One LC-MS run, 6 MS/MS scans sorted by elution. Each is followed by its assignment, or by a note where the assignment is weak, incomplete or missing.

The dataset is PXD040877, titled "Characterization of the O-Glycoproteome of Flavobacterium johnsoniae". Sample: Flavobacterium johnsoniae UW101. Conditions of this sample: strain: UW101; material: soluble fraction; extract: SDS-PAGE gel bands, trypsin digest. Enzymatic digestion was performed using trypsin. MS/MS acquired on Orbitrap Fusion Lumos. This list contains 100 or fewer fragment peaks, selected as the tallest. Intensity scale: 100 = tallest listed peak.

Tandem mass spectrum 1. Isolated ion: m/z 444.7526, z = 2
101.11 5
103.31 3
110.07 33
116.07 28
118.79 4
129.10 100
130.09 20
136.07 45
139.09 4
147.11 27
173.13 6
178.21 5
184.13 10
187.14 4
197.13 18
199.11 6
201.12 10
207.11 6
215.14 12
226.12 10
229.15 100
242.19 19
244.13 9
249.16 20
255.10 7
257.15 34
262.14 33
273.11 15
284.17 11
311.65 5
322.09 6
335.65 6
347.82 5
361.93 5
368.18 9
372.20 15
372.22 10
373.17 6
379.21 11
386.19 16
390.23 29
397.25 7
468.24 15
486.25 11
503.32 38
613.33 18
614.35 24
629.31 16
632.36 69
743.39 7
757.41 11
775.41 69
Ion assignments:
147.11: y1 +K
262.14: y2 +D
390.23: y3 +K
503.32: y4 +L
632.36: y5 +E
775.41: y6 +E(me)
257.15: b2 +IE(me)
386.19: b3 +E
129.10: y1-H2O
130.09: y1-NH3
244.13: y2-H2O
372.22: y3-H2O
614.35: y5-H2O
757.41: y6-H2O
379.21: y6-H2O^2
368.18: b3-H2O
229.15: a2
242.19: LK internal
255.10: E(me)E-H2O internal
273.11: E(me)E internal
486.25: ELKD internal
101.11: imm K
Putative peptide: IE(me)ELKDK (confidence 90%)
Cleavages seen: 6 of 6 | Protein's organism: Flavobacterium johnsoniae | Residues the ladder does not order: none

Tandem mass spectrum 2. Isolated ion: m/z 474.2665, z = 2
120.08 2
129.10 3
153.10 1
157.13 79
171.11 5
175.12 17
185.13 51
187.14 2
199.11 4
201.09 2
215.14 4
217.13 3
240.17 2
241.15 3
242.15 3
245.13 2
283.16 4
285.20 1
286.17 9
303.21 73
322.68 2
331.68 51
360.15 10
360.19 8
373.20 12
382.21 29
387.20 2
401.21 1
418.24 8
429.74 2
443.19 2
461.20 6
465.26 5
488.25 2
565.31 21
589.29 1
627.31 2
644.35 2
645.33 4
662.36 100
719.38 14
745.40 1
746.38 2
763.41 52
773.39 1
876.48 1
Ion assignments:
175.12: y1 +R
303.21: y2 +K
418.24: y3 +N(deam)
565.31: y4 +F
283.16: y4^2
662.36: y5 +P
331.68: y5^2
763.41: y6 +T
382.21: y6^2
876.48: y7 +I
185.13: b2 +AI
286.17: b3 +T
285.20: y2-H2O
401.21: y3-NH3
745.40: y6-H2O
746.38: y6-NH3
373.20: y6-H2O^2
429.74: y7-H2O^2
627.31: b6-H2O
157.13: a2
465.26: prec-H2O^2
171.11: TP-CO internal
187.14: IT-CO internal
199.11: TP internal
215.14: IT internal
217.13: PF-CO internal
245.13: PF internal
360.15: PFN(deam) internal
461.20: TPFN(deam) internal
488.25: PFN(deam)K internal
120.08: imm F
Putative peptide: AITPFN(deam)KR (confidence 99%)
Cleavages seen: 7 of 7 | Protein's organism: Flavobacterium johnsoniae | Residues the ladder does not order: none

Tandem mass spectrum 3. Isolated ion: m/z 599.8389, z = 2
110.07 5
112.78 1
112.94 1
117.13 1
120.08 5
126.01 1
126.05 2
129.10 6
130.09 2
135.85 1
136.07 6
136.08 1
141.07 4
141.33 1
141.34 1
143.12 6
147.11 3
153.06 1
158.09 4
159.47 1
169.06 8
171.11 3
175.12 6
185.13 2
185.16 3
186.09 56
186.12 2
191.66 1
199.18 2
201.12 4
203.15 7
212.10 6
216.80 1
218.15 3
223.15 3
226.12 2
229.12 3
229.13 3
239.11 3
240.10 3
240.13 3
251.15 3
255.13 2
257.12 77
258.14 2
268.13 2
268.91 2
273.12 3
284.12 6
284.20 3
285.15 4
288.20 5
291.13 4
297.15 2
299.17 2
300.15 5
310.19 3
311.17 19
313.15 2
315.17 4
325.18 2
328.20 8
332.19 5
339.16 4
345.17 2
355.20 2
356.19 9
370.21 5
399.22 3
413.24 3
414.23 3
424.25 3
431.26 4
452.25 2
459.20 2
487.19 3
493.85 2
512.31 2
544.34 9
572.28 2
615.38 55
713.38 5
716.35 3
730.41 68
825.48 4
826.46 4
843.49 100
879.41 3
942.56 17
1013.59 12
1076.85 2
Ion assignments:
203.15: y1 +R(me2)
332.19: y2 +E
615.38: y5 +GLL
730.41: y6 +D
843.49: y7 +L
185.13: b2 +IA
299.17: b3 +N
356.19: b4 +G
186.12: y1-NH3
315.17: y2-NH3
713.38: y6-NH3
825.48: y7-H2O
826.46: y7-NH3
413.24: y7-H2O^2
339.16: b4-NH3
452.25: b5-NH3
328.20: a4
143.12: GL-CO internal
158.09: AN-CO internal
171.11: GL internal
186.09: AN internal
201.12: LD-CO internal
229.12: LD internal
284.20: GLL internal
285.15: NGL internal
399.22: LDGL internal
Putative peptide: IANGLDGLLER(me2) (confidence 90%)
Cleavages seen: 7 of 10 | Protein's organism: Flavobacterium johnsoniae | Residues the ladder does not order: I1-A2, G7-L9

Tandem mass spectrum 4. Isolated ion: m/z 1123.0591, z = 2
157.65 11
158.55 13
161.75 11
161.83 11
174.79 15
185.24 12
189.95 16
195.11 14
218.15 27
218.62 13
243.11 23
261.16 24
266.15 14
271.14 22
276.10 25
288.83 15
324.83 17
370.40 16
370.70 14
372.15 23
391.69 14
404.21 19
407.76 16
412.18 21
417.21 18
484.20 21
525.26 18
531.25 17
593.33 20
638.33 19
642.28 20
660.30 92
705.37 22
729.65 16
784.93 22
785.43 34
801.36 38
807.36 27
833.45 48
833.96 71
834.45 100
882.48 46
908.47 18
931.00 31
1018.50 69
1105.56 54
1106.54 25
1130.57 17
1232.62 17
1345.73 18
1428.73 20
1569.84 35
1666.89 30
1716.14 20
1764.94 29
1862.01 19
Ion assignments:
218.15: y2 +AK
404.21: y4 +AD
705.37: y7 +STI
1018.50: y10 +PTN(deam)
1232.62: y12 +TL
1428.73: y14 +PV
412.18: b5-CH4SO
525.26: b6-CH4SO
Putative peptide: AEAGM(ox)IIDPVTLPTN(deam)STIADAK (confidence 70%)

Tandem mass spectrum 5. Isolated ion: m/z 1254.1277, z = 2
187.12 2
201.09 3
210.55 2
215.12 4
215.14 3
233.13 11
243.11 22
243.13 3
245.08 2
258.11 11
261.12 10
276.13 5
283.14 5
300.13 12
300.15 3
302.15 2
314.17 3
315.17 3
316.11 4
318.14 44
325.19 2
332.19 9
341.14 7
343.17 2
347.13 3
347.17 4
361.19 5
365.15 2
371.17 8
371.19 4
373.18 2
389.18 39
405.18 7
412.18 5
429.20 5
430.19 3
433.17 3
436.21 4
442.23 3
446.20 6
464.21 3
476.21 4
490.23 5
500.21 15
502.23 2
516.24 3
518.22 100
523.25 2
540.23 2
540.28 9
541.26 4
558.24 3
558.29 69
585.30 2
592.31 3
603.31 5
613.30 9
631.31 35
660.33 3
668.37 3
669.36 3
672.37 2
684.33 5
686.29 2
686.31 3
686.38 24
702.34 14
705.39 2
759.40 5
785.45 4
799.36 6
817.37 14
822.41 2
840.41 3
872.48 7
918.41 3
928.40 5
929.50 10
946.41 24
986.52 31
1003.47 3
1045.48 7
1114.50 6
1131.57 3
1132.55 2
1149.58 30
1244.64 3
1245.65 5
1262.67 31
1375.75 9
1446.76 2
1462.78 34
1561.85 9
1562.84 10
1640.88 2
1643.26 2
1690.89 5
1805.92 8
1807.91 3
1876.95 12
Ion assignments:
332.19: y3 +NAK
558.29: y5 +PE
686.38: y6 +K
785.45: y7 +V
872.48: y8 +S
929.50: y9 +G
986.52: y10 +G
1149.58: y11 +Y
1262.67: y12 +L
1375.75: y13 +I
1462.78: y14 +S
1561.85: y15 +V
1690.89: y16 +E
1805.92: y17 +D
1876.95: y18 +A
261.12: b2 +(ac)-AF
318.14: b3 +G
389.18: b4 +A
518.22: b5 +E
631.31: b6 +I
702.34: b7 +A
817.37: b8 +D
946.41: b9 +E
1045.48: b10 +V
315.17: y3-NH3
540.28: y5-H2O
541.26: y5-NH3
668.37: y6-H2O
669.36: y6-NH3
1131.57: y11-H2O
243.11: b2-H2O
300.13: b3-H2O
371.17: b4-H2O
500.21: b5-H2O
613.30: b6-H2O
684.33: b7-H2O
799.36: b8-H2O
928.40: b9-H2O
1114.50: b11-H2O
233.13: a2
361.19: a4
490.23: a5
603.31: a6
918.41: a9
201.09: AE internal
215.14: EI-CO internal
243.13: EI internal
245.08: DE internal
258.11: GAE internal
276.13: FGA internal
300.15: IAD internal
314.17: AEI internal
316.11: ADE internal
341.14: PEN internal
365.15: YGGS internal
371.19: GAEI internal
405.18: FGAE internal
412.18: PENA internal
429.20: EIAD internal
1562.84: y15 iso1
Putative peptide: (ac)-AFGAEIADEVSILYGGSVKPENAK (confidence 90%)
Cleavages seen: 19 of 23 | Protein's organism: Flavobacterium johnsoniae | Residues the ladder does not order: A1-F2, P20-E21, N22-K24

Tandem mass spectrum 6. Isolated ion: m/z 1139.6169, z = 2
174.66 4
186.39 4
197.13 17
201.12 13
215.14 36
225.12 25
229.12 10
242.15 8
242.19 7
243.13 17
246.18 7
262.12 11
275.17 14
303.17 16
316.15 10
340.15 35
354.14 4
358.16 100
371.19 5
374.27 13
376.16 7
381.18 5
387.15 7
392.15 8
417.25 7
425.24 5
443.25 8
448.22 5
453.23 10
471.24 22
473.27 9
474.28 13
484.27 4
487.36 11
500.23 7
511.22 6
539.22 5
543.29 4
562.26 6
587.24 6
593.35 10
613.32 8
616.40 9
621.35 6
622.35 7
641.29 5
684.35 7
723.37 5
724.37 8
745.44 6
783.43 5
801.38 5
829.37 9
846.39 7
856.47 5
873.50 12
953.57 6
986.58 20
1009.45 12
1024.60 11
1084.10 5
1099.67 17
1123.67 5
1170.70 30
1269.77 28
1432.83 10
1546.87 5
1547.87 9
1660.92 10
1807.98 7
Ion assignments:
246.18: y2 +VK
374.27: y3 +K
487.36: y4 +L
616.40: y5 +E
745.44: y6 +E
873.50: y7 +Q
986.58: y8 +L
1099.67: y9 +L
1170.70: y10 +A
1269.77: y11 +V
1432.83: y12 +Y
1546.87: y13 +N
1660.92: y14 +N
1807.98: y15 +F
243.13: b2 +(ac)-SI
358.16: b3 +D
471.24: b4 +I
846.39: b7 +FNN
1009.45: b8 +Y
856.47: y7-NH3
225.12: b2-H2O
340.15: b3-H2O
453.23: b4-H2O
829.37: b7-NH3
215.14: a2
443.25: a4
201.12: ID-CO internal
229.12: ID internal
242.15: LQ internal
242.19: LK internal
262.12: FN internal
371.19: LQE internal
376.16: FNN internal
387.15: QEE internal
392.15: NNY internal
448.22: NYVA internal
484.27: LLQE internal
500.23: LQEE internal
539.22: FNNY internal
Putative peptide: (ac)-SIDIFNNYVALLQEELKVK (confidence 85%)
Cleavages seen: 16 of 18 | Protein's organism: Flavobacterium johnsoniae | Residues the ladder does not order: S1-I2, V18-K19